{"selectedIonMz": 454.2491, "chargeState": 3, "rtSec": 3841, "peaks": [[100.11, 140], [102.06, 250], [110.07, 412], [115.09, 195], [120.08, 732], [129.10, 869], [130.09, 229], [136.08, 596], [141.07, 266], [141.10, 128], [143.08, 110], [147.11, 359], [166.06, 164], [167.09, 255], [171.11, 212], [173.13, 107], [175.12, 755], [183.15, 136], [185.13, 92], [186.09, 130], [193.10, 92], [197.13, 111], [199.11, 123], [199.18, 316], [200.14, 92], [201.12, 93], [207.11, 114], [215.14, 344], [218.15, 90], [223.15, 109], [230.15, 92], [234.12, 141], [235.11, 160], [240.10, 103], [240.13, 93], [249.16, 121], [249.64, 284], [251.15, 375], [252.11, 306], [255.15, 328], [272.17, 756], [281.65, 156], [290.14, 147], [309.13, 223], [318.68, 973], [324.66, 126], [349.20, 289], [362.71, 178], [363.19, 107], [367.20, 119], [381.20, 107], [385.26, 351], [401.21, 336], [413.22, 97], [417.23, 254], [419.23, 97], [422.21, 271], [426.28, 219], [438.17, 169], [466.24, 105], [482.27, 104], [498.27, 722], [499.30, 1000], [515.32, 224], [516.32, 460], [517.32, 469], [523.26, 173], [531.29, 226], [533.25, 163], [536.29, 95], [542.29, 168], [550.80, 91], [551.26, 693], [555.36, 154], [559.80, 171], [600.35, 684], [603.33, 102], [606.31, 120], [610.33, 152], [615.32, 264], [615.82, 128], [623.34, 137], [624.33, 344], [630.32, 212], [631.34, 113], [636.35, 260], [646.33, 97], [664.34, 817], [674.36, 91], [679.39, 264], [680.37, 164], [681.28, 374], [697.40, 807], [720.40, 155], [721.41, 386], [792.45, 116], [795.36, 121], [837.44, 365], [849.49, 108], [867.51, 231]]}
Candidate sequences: {"LEGH[Carbamidomethyl]GLPTNLPR": "moderate, 80%", "[Carbamidomethyl]-LEGHGLPTNLPR": "very weak, 5%"}
The site of the modification is ambiguous.
Source protein: EH domain-containing protein 2 (Ehd2, Q8BH64)
Location: 517-528
Precursor neutral mass: 1359.725 Da
Peak assignments under the best match: 102.06 [E immonium], 110.07 [H immonium], 175.12 [y1], 215.14 [a2], 255.15 [y2-NH3], 272.17 [y2], 309.13 [internal GH[Carbamidomethyl]G], 349.20 [y6++], 381.20 [b7++], 385.26 [y3], 422.21 [internal GH[Carbamidomethyl]GL], 438.17 [internal EGH[Carbamidomethyl]G], 482.27 [y4-NH3], 499.30 [y4], 523.26 [a5], 531.29 [y9++], 533.25 [b5-H2O], 536.29 [b10-H2O++], 550.80 [y10-H2O++], 551.26 [b5], 559.80 [y10++], 600.35 [y5], 615.32 [y11-H2O++], 615.82 [y11-NH3++], 624.33 [y11++], 636.35 [a6], 646.33 [b6-H2O], 664.34 [b6], 679.39 [y6-H2O], 680.37 [y6-NH3], 697.40 [y6], 849.49 [y8-H2O], 867.51 [y8]

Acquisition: The sample originates from Mus musculus. Conditions of this sample: genotype: wild type; material: lung; extract: integral membrane fraction (carbonate-extracted); time: adult. Digestion was done with trypsin.